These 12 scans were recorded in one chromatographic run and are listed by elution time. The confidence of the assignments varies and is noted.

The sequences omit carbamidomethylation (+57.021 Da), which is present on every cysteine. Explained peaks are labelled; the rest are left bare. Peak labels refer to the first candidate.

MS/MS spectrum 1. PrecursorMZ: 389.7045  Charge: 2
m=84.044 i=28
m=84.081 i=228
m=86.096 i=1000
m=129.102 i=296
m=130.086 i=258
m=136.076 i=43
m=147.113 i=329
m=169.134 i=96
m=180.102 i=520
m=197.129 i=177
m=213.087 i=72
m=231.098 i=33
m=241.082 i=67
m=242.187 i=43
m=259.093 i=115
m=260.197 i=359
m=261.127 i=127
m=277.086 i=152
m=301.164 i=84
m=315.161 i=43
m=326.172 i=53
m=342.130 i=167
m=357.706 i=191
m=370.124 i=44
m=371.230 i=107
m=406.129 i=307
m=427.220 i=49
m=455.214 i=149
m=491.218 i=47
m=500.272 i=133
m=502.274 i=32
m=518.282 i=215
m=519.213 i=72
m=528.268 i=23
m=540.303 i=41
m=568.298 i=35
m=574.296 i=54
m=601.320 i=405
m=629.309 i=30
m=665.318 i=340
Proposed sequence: unknown
Observed mass: 777.394 Da

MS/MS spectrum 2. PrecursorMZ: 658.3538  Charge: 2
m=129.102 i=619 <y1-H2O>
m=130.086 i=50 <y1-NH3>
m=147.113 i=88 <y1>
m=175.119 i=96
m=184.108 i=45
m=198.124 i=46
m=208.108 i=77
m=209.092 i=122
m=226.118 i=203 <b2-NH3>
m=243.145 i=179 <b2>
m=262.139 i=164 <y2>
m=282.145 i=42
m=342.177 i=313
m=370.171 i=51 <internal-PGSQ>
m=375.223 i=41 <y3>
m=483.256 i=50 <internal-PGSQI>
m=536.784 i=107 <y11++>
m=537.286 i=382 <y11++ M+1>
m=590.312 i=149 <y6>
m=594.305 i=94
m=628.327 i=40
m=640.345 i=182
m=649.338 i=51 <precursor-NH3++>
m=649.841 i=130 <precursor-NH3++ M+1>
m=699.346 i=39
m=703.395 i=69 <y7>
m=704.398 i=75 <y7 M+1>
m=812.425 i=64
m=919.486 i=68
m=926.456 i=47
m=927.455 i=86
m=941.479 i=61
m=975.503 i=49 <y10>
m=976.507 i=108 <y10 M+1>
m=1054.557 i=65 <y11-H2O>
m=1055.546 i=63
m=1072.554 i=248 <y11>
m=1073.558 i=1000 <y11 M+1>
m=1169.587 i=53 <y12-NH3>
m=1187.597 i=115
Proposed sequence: KNPGSQIGSAIDK isolated at M+1
Conf.: 90%
Molecular formula: C55H95N17O20 | Observed mass: 1314.693 Da (M+1 peak) | Stretches of unproven order: K1-N2, G4-Q6, G8-A10

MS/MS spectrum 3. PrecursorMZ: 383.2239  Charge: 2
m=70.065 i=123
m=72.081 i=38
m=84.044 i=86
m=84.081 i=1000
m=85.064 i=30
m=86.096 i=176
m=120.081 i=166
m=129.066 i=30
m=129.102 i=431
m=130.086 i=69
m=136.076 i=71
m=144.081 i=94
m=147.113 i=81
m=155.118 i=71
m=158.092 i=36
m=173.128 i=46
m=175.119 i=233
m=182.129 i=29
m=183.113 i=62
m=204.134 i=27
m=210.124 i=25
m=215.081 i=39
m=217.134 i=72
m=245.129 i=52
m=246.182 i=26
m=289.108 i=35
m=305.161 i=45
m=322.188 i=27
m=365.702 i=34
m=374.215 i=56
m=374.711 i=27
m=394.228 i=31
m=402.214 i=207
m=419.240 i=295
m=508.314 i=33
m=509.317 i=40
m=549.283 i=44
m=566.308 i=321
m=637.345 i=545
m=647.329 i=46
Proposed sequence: unidentified
Observed mass: 764.433 Da

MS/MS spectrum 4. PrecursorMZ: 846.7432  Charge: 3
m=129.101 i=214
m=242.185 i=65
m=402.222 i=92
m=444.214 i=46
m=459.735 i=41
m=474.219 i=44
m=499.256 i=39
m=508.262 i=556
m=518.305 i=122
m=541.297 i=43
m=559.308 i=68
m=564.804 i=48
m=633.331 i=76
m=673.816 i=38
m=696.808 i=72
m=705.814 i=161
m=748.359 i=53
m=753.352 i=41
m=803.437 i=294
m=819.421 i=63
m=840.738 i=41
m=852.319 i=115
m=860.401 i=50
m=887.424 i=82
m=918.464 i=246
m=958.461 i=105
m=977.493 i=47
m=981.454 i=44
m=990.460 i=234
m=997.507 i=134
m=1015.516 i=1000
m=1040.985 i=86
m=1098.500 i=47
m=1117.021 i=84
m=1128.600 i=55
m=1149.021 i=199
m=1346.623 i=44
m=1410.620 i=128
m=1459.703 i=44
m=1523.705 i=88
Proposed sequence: unknown
Observed mass: 2537.208 Da
Several fragments fit a peptide of similar m/z: IKTDTPYGTGGGM(ox)DLPNGLDASGRK (3+), giving b2 242.185, y5 518.305, b5 559.308, y6 633.331, y8 803.437, b7 819.421, b9 977.493, b14 1410.620, b15 1523.705

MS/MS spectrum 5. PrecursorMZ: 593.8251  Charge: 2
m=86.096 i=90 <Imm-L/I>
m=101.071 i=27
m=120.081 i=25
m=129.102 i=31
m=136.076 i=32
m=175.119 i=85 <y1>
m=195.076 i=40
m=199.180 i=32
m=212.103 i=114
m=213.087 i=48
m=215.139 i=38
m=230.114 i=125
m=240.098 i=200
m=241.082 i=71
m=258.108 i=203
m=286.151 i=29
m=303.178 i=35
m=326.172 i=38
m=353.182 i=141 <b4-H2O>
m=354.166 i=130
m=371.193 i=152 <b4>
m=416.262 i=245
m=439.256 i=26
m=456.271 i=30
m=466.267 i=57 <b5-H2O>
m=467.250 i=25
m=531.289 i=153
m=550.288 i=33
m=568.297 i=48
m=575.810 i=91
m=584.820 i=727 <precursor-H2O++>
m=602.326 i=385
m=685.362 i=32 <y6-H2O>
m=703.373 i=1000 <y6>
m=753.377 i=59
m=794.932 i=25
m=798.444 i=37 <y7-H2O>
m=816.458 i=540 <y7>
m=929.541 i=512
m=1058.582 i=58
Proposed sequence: VAEALDADVKR
Conf.: 40%
Not ruled out: none of these (60%)
Observed mass: 1185.636 Da

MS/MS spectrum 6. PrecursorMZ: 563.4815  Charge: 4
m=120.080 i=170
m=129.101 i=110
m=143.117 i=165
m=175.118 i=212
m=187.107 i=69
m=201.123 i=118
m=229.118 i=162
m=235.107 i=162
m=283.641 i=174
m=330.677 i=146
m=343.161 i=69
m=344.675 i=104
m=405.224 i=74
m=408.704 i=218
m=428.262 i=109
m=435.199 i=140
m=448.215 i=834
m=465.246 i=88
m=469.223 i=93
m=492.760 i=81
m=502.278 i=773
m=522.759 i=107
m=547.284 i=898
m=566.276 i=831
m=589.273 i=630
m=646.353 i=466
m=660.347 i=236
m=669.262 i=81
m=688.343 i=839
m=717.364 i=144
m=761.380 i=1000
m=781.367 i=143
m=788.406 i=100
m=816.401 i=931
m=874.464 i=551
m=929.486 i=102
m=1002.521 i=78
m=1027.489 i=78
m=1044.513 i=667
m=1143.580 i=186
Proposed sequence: unknown
Observed mass: 2249.897 Da
Several fragments fit a peptide of similar m/z: DRYPGVQIDVVGTDR (3+), giving y1 175.118, b3 435.199, y4 448.215, y5 547.284, b5 589.273, y6 646.353, b6 688.343, y7 761.380, b7 816.401, y8 874.464, b8 929.486, y9 1002.521, b9 1044.513, b10 1143.580

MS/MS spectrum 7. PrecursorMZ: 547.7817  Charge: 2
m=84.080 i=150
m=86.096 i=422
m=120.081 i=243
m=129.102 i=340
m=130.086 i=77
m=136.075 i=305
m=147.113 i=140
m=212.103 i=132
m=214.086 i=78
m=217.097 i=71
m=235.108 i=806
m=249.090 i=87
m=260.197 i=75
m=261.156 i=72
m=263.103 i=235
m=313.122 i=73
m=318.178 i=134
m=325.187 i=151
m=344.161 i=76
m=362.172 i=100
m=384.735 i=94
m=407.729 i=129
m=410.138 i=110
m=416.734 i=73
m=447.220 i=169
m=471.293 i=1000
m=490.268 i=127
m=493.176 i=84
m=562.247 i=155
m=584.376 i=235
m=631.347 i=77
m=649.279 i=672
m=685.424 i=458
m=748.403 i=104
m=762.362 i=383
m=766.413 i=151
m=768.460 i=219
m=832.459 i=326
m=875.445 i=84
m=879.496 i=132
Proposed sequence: not identified
Observed mass: 1093.549 Da
Several fragments fit a peptide of similar m/z: YKLPYTLLSDEGNK (3+), giving y1 147.113, y2 261.156, y3 318.178, y4 447.220, y5 562.247, y6 649.279, y7 762.362, b6 766.413, y8 875.445, b7 879.496

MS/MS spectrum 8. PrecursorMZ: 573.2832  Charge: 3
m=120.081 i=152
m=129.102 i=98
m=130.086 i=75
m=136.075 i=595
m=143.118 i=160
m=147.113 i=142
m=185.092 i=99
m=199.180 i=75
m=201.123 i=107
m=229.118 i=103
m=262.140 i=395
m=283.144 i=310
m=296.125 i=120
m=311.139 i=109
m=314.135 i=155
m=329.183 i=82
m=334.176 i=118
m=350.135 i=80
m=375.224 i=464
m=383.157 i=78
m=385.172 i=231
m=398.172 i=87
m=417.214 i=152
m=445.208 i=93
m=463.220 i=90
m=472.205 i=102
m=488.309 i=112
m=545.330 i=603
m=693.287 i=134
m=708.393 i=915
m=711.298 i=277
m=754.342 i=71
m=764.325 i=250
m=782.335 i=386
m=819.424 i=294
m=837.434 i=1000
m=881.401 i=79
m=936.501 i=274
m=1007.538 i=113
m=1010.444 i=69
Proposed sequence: no reliable match
Observed mass: 1716.828 Da

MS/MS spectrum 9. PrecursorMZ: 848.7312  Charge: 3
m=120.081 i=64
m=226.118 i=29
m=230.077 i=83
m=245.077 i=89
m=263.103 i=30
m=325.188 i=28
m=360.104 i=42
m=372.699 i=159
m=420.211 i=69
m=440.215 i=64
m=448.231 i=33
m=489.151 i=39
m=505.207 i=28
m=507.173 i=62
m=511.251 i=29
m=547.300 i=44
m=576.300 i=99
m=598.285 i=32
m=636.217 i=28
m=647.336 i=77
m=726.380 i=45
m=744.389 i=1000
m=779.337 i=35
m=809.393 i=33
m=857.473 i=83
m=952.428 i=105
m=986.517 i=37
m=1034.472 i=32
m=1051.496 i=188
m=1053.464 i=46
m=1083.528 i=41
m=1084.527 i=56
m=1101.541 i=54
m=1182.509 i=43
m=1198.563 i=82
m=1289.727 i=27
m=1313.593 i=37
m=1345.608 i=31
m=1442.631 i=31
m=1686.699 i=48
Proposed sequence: unassigned
Observed mass: 2543.172 Da
Several fragments fit a peptide of similar m/z: NNAGFPHNVVFDEDEIPAGVDASK (3+), giving y4 420.211, y6 576.300, y7 647.336, y8 744.389, y9 857.473, y10 986.517, y11 1101.541, y13 1345.608

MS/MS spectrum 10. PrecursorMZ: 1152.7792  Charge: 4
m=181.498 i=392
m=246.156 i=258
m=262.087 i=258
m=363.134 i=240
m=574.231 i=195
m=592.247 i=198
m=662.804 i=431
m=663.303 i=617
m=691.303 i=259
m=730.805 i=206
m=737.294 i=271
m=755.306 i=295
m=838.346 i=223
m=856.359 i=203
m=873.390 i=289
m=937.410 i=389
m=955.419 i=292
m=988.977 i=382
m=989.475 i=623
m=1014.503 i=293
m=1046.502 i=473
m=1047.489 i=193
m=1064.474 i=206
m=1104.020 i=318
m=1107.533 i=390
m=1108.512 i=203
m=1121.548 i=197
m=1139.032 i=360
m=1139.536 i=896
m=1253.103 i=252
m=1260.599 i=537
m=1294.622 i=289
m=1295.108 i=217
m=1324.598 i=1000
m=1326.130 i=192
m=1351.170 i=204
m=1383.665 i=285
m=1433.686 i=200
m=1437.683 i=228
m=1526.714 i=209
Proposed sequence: none found
Observed mass: 4607.088 Da

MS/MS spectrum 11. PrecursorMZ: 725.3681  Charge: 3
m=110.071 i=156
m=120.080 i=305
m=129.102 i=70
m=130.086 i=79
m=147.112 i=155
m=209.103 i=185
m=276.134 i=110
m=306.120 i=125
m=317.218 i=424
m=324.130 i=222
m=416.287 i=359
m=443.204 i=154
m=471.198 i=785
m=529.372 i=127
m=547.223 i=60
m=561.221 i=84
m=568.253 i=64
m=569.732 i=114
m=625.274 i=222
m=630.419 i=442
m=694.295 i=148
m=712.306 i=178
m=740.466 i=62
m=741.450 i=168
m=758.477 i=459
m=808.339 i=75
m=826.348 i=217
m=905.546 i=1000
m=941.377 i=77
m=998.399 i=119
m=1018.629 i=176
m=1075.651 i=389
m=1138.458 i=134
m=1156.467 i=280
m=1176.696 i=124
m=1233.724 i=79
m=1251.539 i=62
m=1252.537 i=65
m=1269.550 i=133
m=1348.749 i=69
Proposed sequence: unidentified
Observed mass: 2173.082 Da

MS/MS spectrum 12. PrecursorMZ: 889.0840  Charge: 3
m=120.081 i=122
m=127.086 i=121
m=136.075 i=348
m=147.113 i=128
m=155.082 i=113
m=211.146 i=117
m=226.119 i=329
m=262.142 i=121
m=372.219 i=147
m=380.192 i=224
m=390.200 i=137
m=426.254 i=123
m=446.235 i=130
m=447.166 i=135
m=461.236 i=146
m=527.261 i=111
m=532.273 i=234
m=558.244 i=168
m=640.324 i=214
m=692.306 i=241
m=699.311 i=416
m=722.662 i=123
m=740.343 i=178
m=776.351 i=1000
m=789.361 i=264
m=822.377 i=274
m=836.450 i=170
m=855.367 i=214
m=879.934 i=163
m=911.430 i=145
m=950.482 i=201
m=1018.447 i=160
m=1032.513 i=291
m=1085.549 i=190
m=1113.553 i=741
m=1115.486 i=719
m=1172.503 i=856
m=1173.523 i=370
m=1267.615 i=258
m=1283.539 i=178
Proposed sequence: none found
Observed mass: 2664.230 Da
Several fragments fit a peptide of similar m/z: WPLGWPVGGYPGPQGPYYCAAGADK (3+), giving y1 147.113, y2 262.142, y4 390.200, y5 461.236, y6 532.273, b5 640.324, y7 692.306, b7 836.450, y8 855.367, b9 950.482, b10 1113.553, y10 1115.486, y11 1172.503

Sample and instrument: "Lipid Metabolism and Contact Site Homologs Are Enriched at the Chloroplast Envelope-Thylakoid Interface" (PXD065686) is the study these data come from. The sample was sourced from Lathyrus oleraceus. Recorded for this sample: material: chloroplast membrane fraction; extract: sucrose gradient membrane fraction, in-gel tryptic digest. Proteins were subjected to digestion with trypsin. Mass spectrometer used: Orbitrap Eclipse.